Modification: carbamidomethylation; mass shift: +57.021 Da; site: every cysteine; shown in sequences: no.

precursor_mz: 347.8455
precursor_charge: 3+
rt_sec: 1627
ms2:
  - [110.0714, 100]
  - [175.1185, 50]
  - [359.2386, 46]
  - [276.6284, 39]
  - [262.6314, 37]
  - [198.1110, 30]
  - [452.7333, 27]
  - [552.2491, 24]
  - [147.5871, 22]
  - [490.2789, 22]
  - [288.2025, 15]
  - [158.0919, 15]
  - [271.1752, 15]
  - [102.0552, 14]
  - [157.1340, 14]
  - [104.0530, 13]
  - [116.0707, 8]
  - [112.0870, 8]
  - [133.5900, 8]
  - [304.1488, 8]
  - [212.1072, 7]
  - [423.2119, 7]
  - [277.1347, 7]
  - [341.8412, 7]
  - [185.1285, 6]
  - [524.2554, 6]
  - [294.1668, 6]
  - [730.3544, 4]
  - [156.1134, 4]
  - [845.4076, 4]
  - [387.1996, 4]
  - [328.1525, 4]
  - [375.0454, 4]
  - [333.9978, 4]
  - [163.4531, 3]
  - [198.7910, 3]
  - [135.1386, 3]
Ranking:
1. HREEMALR, firm
Mods: none; Molecular formula: C42H72N16O13S; Precursor error: -3.7 ppm; Matched intensity: 78%; Source protein: Sperm-associated antigen 5 (SPAG5, Q96R06); Protein positions: 569-576; Protein's organism: Homo sapiens; Measured neutral mass: 1040.515 Da; Stretches of unproven order: none
Assigned peaks:
102.0552,imm E
104.0530,imm M
110.0714,imm H
112.0870,imm R-NH3
147.5871,b2^2+
157.1340,internal AL-CO
158.0919,y1-NH3
175.1185,y1
185.1285,internal AL
212.1072,b3^2+
271.1752,y2-NH3
276.6284,b4^2+
288.2025,y2
294.1668,b2
341.8412,parent-H2O^3+
359.2386,y3
423.2119,b3
452.7333,y7^2+
490.2789,y4
524.2554,a4
552.2491,b4
730.3544,y6-H2O

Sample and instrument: organism=Homo sapiens. Experimental condition: material: cultured cells; method: SILAC triplex (light, medium, heavy), Q Exactive HCD DDA; mixed cell types: embryonic stem cells, embryonic stem cell-derived MSC, bone marrow-derived MSC; extract: chromatin-bound protein fraction; fraction: 7. Digestion enzyme: trypsin. The experiment used HCD for fragmentation.